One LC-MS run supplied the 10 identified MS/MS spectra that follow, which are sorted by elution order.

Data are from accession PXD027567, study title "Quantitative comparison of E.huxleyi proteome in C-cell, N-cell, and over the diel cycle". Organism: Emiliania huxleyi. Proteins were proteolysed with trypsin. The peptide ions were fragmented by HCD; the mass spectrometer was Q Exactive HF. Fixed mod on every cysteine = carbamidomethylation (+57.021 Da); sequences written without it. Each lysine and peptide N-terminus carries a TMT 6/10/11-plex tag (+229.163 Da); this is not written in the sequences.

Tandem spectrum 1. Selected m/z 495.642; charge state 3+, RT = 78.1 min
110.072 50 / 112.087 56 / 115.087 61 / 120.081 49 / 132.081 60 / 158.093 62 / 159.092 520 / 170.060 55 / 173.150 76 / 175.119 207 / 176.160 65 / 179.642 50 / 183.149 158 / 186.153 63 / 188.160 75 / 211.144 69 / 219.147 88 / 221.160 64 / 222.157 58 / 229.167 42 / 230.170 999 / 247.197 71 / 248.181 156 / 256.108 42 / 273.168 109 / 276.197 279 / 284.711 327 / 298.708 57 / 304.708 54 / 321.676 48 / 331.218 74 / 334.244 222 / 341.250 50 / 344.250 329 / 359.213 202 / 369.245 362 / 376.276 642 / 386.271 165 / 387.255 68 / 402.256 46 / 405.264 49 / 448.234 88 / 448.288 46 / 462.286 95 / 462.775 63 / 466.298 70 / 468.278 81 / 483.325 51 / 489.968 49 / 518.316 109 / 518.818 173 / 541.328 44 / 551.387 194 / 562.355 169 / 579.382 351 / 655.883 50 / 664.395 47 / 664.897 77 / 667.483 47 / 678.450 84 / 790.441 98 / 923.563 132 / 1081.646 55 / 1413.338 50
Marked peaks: 376.276 (y1 +K); 562.355 (y2 +W); 790.441 (y5 +GGN); 386.271 (b1 +R); 483.325 (b2 +P); 298.708 (b3²⁺ +I); 405.264 (b6²⁺ +VGG); 923.563 (b7 +N); 462.286 (b7²⁺); 273.168 (y2-NH3²⁺); 466.298 (b2-NH3); 579.382 (b3-NH3); 678.450 (b4-NH3); 489.968 (prec-NH3³⁺); 112.087 (imm(R-NH3)); 159.092 (imm(W)); 230.170 (intact tag)
Plausible peptides: {"RPIVGGNWK": 0.99}
Mods: only the fixed ones
Formula: C63[13C]8H115N17[15N]2O15
Intensity explained: 43%
Observed mass: 1483.904 Da
Order taken from the database: none

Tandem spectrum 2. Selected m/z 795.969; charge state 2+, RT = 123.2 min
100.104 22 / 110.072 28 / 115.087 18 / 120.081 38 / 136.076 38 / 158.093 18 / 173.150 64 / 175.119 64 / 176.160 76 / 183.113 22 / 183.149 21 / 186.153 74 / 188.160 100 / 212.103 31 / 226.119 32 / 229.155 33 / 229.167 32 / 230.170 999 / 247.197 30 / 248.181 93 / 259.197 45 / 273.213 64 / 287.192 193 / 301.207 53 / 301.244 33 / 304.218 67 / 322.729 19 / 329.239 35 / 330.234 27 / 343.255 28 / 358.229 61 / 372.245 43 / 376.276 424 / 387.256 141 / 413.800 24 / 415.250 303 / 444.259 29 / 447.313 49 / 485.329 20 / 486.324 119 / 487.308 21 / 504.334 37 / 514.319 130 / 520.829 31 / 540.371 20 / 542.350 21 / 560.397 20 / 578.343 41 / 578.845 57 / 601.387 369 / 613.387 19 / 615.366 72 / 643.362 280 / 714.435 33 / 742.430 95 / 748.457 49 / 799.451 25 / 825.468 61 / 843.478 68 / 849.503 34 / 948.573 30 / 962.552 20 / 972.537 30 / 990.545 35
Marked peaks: 376.276 (y1 +K); 504.334 (y2 +Q); 601.387 (y3 +P); 748.457 (y4 +F); 849.503 (y5 +T); 948.573 (y6 +V); 287.192 (b1 +G); 415.250 (b2 +Q); 514.319 (b3 +V); 643.362 (b4 +E); 742.430 (b5 +V); 843.478 (b6 +T); 990.545 (b7 +F); 487.308 (y2-NH3); 825.468 (b6-H2O); 972.537 (b7-H2O); 259.197 (a1); 387.256 (a2); 486.324 (a3); 615.366 (a4); 714.435 (a5); 962.552 (a7); 226.119 (int. PQ); 120.081 (imm(F)); 230.170 (intact tag)
Plausible peptides: {"GQVEVTFPQK": 0.99}
Mods: only the fixed ones
Formula: C67[13C]8H121N15[15N]2O20
Intensity explained: 70%
Observed mass: 1589.923 Da
Order taken from the database: none

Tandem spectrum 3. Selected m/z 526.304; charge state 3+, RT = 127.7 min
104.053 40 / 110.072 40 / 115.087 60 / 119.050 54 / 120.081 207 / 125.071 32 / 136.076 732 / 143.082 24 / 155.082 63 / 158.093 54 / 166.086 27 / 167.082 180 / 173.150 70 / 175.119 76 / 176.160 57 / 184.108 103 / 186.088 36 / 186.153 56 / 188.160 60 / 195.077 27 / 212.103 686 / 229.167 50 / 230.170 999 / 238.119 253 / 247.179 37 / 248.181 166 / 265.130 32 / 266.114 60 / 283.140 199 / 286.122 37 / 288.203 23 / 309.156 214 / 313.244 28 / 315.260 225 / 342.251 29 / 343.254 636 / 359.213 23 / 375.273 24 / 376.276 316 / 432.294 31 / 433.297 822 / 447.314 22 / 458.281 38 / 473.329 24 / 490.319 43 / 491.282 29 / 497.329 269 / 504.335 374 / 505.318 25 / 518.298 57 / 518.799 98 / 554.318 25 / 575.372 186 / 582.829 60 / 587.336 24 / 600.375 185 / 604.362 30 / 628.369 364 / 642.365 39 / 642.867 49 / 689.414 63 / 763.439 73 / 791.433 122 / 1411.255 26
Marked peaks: 376.276 (y1 +K); 433.297 (y2 +G); 504.335 (y3 +A); 575.372 (y4 +A); 689.414 (y5 +N); 343.254 (b1 +L); 497.329 (b3 +PG); 628.369 (b4 +M); 791.433 (b5 +Y); 315.260 (a1); 600.375 (a4); 763.439 (a5); 115.087 (int. AA-CO); 143.082 (int. AA); 155.082 (int. PG); 158.093 (int. NA-CO); 184.108 (int. PN-CO); 186.088 (int. NA); 212.103 (int. PN); 283.140 (int. PNA); 286.122 (int. PGM); 104.053 (imm(M)); 136.076 (imm(Y)); 230.170 (intact tag)
Plausible peptides: {"LPGMYPNAAGK": 0.99}
Mods: only the fixed ones
Formula: C66[13C]8H119N15[15N]2O18S
Intensity explained: 73%
Observed mass: 1575.890 Da
Order taken from the database: P2-G3

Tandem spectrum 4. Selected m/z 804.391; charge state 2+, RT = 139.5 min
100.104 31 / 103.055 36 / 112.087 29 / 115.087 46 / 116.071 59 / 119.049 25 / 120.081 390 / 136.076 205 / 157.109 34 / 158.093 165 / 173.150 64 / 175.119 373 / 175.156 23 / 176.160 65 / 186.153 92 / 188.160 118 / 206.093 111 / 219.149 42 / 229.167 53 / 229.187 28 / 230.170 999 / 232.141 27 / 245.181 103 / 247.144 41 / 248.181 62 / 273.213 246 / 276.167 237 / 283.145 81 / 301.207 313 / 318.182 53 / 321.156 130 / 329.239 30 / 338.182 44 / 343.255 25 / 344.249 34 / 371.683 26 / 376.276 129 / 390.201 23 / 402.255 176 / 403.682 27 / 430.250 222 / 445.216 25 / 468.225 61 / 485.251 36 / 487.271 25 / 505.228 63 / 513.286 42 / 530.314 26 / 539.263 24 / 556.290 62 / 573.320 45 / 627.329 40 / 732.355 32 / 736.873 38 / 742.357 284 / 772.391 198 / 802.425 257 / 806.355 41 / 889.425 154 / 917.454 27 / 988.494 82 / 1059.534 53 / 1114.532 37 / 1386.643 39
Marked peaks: 175.119 (y1 +R); 338.182 (y2 +Y); 485.251 (y3 +F); 556.290 (y4 +A); 802.425 (y6 +FV); 917.454 (y7 +D); 301.207 (b1 +A); 430.250 (b2 +E); 806.355 (b5 +M[Oxidation]ND); 157.109 (y1-H2O); 158.093 (y1-NH3); 321.156 (y2-NH3); 468.225 (y3-NH3); 539.263 (y4-NH3); 1114.532 (y9-CH4SO); 513.286 (b3-CH4SO); 627.329 (b4-CH4SO); 742.357 (b5-CH4SO); 889.425 (b6-CH4SO); 988.494 (b7-CH4SO); 1059.534 (b8-CH4SO); 273.213 (a1); 402.255 (a2); 772.391 (prec-CH4SO²⁺); 219.149 (int. FV-CO); 247.144 (int. FV); 318.182 (int. FVA); 112.087 (imm(R-NH3)); 120.081 (imm(F)); 136.076 (imm(Y)); 230.170 (intact tag)
Plausible peptides: {"AEM[Oxidation]NDFVAFYR": 0.99}
Mods: oxidation on M3
Formula: C70[13C]4H107N16[15N]O21S
Intensity explained: 72%
Observed mass: 1606.767 Da
Order taken from the database: M3-N4, F6-V7

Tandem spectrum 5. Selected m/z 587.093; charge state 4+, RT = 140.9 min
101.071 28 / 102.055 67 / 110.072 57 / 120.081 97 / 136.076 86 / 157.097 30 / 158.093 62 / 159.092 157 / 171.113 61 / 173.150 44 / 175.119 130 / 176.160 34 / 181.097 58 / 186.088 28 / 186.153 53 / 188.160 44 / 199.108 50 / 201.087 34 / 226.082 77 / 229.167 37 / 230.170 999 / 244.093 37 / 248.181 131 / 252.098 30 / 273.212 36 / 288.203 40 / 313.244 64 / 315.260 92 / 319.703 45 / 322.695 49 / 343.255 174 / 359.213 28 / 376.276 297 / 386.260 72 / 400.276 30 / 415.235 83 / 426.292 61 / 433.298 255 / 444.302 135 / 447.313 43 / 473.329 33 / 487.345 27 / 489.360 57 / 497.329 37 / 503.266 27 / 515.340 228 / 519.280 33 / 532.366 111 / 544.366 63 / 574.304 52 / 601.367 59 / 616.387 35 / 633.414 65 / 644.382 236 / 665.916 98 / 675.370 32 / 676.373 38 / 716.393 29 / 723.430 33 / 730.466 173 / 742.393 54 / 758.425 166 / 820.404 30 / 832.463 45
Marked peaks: 376.276 (y1 +K); 433.298 (y2 +G); 532.366 (y3 +V); 633.414 (y4 +T); 730.466 (y5 +P); 544.366 (y6²⁺ +K); 665.916 (y8²⁺ +GW); 723.430 (y9²⁺ +D); 343.255 (b1 +I); 444.302 (b2 +T); 515.340 (b3 +A); 644.382 (b4 +E); 758.425 (b5 +N); 616.387 (y4-NH3); 426.292 (b2-H2O); 497.329 (b3-H2O); 315.260 (a1); 487.345 (a3); 157.097 (int. VG); 158.093 (int. NA-CO); 171.113 (int. PT-CO); 181.097 (int. PT-H2O); 186.088 (int. NA); 199.108 (int. PT); 201.087 (int. AE); 226.082 (int. EN-H2O); 244.093 (int. EN); 601.367 (int. GWK); 716.393 (int. DGWK); 102.055 (imm(E)); 159.092 (imm(W)); 230.170 (intact tag)
Plausible peptides: {"ITAENAADGWKPTVGK": 0.99}
Mods: only the fixed ones
Formula: C97[13C]12H176N23[15N]3O30
Intensity explained: 71%
Observed mass: 2344.343 Da
Order taken from the database: G9-W10

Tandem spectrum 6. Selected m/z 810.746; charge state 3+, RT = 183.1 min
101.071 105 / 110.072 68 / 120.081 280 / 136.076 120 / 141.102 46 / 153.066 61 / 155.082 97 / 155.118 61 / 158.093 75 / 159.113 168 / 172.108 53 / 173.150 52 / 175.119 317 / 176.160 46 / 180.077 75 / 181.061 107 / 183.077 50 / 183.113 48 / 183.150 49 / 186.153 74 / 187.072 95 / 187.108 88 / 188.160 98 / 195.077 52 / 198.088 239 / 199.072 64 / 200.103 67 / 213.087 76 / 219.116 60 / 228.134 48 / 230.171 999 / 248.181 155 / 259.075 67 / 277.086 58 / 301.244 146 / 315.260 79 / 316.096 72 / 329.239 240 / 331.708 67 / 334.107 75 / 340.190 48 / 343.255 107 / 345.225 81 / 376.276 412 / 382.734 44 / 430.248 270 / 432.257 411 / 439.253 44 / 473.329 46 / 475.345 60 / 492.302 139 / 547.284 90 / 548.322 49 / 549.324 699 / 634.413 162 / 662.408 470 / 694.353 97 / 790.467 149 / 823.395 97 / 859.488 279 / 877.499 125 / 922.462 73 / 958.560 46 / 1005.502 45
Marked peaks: 175.119 (y1 +R); 345.225 (y3 +GL); 432.257 (y4 +S); 547.284 (y5 +D); 694.353 (y6 +F); 823.395 (y7 +E); 922.462 (y8 +V); 329.239 (b1 +V); 492.302 (b2 +Y); 549.324 (b3 +G); 662.408 (b4 +L); 790.467 (b5 +Q); 877.499 (b6 +S); 158.093 (y1-NH3); 1005.502 (y9-CH4SO); 859.488 (b6-H2O); 958.560 (b7-H2O); 301.244 (a1); 634.413 (a4); 159.113 (int. SV-CO); 172.108 (int. QA-CO); 187.072 (int. GE); 187.108 (int. SV); 200.103 (int. QA); 228.134 (int. VQ); 259.075 (int. EM[Oxidation]-H2O); 277.086 (int. EM[Oxidation]); 316.096 (int. GEM[Oxidation]-H2O); 334.107 (int. GEM[Oxidation]); 101.071 (imm(Q)); 120.081 (imm(F)); 136.076 (imm(Y)); 230.171 (intact tag)
Plausible peptides: {"VYGLQSVQAGEM[Oxidation]VEFDSGLR": 0.99}
Mods: oxidation on M12
Formula: C103[13C]4H169N26[15N]O35S
Intensity explained: 68%
Observed mass: 2429.216 Da
Order taken from the database: V7-M12, G18-L19

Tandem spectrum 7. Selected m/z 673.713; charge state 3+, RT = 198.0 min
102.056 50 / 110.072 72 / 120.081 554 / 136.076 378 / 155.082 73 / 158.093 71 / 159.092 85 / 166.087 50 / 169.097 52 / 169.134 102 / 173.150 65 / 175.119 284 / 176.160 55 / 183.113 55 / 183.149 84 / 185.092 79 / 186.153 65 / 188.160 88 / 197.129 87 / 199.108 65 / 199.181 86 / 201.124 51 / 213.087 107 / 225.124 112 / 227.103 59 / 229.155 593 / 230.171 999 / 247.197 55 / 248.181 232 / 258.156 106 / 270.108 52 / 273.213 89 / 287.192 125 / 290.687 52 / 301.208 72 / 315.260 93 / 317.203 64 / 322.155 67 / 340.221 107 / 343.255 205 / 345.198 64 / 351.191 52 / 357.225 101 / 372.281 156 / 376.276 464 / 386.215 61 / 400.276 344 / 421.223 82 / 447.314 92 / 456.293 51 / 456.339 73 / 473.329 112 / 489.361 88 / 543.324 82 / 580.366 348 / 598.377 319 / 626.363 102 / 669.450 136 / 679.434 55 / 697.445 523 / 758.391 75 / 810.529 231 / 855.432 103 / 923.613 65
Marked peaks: 175.119 (y1 +R); 322.155 (y2 +M[Oxidation]); 421.223 (y3 +V); 287.192 (b1 +G); 400.276 (b2 +L); 598.377 (b4 +PT); 697.445 (b5 +V); 810.529 (b6 +L); 923.613 (b7 +L); 158.093 (y1-NH3); 258.156 (y2-CH4SO); 357.225 (y3-CH4SO); 456.293 (y4-CH4SO); 543.324 (y5-CH4SO); 580.366 (b4-H2O); 679.434 (b5-H2O); 372.281 (a2); 669.450 (a5); 230.171 (intact tag)
Plausible peptides: {"GLPTVLLINDM[Oxidation]SVVM[Oxidation]R": 0.99}
Mods: oxidation on M11 and oxidation on M15
Formula: C85[13C]4H156N21[15N]O26S2
Intensity explained: 44%
Observed mass: 2018.117 Da
Order taken from the database: P3-T4, I8-V13

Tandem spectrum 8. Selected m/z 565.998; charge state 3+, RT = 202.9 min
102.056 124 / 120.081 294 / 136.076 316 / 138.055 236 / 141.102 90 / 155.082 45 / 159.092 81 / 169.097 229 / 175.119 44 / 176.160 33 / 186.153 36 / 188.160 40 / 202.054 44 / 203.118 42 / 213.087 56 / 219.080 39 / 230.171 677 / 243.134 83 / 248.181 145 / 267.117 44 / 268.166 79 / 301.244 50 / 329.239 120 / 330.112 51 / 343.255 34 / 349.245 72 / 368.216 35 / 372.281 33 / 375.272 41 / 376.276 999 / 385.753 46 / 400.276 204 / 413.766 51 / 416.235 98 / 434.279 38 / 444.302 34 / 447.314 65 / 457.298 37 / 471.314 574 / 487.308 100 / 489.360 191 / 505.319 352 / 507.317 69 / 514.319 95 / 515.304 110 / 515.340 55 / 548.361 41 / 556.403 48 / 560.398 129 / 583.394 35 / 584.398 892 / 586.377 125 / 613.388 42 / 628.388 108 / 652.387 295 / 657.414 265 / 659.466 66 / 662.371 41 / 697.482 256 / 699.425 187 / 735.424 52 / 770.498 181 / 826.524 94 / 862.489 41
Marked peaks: 376.276 (y1 +K); 505.319 (y2 +E); 652.387 (y3 +F); 329.239 (b1 +V); 400.276 (b2 +A); 471.314 (b3 +A); 584.398 (b4 +L); 697.482 (b5 +I); 826.524 (b6 +E); 487.308 (y2-H2O); 735.424 (y4-CH4SO); 301.244 (a1); 372.281 (a2); 556.403 (a4); 219.080 (int. AM[Oxidation]); 243.134 (int. IE); 102.056 (imm(E)); 120.081 (imm(F)); 230.171 (intact tag)
Plausible peptides: {"VAALIEAM[Oxidation]FEK": 0.99}
Mods: oxidation on M8
Formula: C72[13C]8H132N14[15N]2O21S
Intensity explained: 57%
Observed mass: 1694.972 Da
Order taken from the database: A7-M8

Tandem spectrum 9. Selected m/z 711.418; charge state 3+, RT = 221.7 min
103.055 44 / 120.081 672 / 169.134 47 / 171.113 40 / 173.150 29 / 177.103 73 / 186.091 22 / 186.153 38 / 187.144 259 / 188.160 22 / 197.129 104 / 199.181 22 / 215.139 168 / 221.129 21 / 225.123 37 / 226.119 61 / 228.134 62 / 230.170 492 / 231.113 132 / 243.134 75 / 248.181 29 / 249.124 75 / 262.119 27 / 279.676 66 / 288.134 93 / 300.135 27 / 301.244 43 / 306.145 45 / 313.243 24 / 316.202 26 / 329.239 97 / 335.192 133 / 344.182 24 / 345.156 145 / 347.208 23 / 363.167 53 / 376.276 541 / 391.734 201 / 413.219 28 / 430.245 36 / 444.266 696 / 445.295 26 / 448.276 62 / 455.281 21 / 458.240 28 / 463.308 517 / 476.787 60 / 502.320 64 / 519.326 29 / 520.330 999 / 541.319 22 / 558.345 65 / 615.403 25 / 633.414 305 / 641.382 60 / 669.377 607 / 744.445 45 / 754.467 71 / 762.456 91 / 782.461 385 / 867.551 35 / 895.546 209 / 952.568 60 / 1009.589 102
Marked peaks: 376.276 (y1 +K); 463.308 (y2 +S); 520.330 (y3 +G); 633.414 (y4 +I); 762.456 (y5 +E); 329.239 (b1 +V); 444.266 (b2 +D); 541.319 (b3 +P); 669.377 (b4 +Q); 782.461 (b5 +L); 895.546 (b6 +I); 952.568 (b7 +G); 1009.589 (b8 +G); 445.295 (y2-H2O); 502.320 (y3-H2O); 615.403 (y4-H2O); 744.445 (y5-H2O); 301.244 (a1); 641.382 (a4); 754.467 (a5); 867.551 (a6); 171.113 (int. IG); 187.144 (int. TI-CO); 197.129 (int. TI-H2O); 215.139 (int. TI); 221.129 (int. FT-CO); 225.123 (int. IE-H2O); 226.119 (int. PQ); 228.134 (int. IGG); 231.113 (int. FT-H2O); 243.134 (int. IE); 249.124 (int. FT); 262.119 (int. GGF); 288.134 (int. GFT-H2O); 306.145 (int. GFT); 344.182 (int. TIE); 363.167 (int. GGFT); 120.081 (imm(F)); 230.170 (intact tag)
Plausible peptides: {"VDPQLIGGFTIEIGSK": 0.99}
Mods: only the fixed ones
Formula: C92[13C]8H164N20[15N]2O28
Intensity explained: 85%
Observed mass: 2131.232 Da
Order taken from the database: F9-I11

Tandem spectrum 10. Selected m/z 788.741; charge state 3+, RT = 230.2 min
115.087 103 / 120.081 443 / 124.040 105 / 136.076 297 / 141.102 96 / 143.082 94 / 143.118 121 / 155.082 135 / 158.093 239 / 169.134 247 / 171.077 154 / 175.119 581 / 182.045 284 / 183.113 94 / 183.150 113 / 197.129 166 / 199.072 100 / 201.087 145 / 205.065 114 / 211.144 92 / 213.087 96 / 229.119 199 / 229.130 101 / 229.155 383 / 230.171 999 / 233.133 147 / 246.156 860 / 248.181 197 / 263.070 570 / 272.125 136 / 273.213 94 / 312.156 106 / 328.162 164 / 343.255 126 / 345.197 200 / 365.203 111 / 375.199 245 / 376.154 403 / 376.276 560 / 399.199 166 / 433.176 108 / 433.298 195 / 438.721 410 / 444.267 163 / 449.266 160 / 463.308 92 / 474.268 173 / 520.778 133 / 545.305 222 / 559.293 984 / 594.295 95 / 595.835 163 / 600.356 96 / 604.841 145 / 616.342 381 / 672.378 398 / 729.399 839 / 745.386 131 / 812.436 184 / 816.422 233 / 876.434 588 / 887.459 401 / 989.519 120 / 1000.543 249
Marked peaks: 175.119 (y1 +R); 246.156 (y2 +A); 375.199 (y3 +E); 474.268 (y4 +V); 545.305 (y5 +A); 616.342 (y6 +A); 745.386 (y7 +E); 816.422 (y8 +A); 887.459 (y9 +A); 1000.543 (y10 +L); 345.197 (b1 +D); 444.267 (b2 +V); 559.293 (b3 +D); 672.378 (b4 +L); 729.399 (b5 +G); 876.434 (b6 +M[Oxidation]); 989.519 (b7 +I); 158.093 (y1-NH3); 229.130 (y2-NH3); 812.436 (b6-CH4SO); 115.087 (int. AA-CO); 143.082 (int. AA); 201.087 (int. AE); 205.065 (int. GM[Oxidation]); 229.119 (int. DL); 263.070 (int. DM[Oxidation]); 272.125 (int. AAE); 376.154 (int. M[Oxidation]ID); 433.176 (int. DLGM[Oxidation]); 230.171 (intact tag)
Plausible peptides: {"DVDLGM[Oxidation]IDM[Oxidation]ILAAEAAVEAR": 0.99}
Mods: oxidation on M6 and oxidation on M9
Formula: C97[13C]4H171N24[15N]O35S2
Intensity explained: 63%
Observed mass: 2363.201 Da
Order taken from the database: D8-I10